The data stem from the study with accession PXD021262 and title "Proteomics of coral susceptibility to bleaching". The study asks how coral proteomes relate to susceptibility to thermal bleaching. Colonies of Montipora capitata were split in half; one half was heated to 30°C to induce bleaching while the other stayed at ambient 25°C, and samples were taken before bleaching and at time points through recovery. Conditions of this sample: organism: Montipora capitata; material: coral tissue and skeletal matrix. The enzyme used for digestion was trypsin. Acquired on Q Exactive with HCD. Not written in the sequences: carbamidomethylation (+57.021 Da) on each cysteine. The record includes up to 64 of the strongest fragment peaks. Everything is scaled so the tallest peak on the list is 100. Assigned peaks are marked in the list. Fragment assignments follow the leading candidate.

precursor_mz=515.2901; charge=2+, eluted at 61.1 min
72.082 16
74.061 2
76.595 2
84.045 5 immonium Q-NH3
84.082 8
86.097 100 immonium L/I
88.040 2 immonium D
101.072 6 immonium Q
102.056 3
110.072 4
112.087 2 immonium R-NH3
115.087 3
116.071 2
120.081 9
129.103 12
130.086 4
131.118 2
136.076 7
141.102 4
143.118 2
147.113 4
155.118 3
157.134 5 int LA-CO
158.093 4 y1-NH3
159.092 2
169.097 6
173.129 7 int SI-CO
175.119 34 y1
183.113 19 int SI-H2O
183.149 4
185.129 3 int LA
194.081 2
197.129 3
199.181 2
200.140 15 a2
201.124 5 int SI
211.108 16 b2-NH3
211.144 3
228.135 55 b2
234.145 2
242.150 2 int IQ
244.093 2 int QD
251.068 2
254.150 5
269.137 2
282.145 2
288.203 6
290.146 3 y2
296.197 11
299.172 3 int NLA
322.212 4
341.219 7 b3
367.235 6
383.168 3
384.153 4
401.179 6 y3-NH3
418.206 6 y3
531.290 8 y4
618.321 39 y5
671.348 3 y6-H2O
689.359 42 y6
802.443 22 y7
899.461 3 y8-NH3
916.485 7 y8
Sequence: LNLASIQDR
Reliability: very high
PTMs: none; Precursor error: +4.1 ppm; Share of listed intensity explained: 74%; Measured neutral mass: 1028.566 Da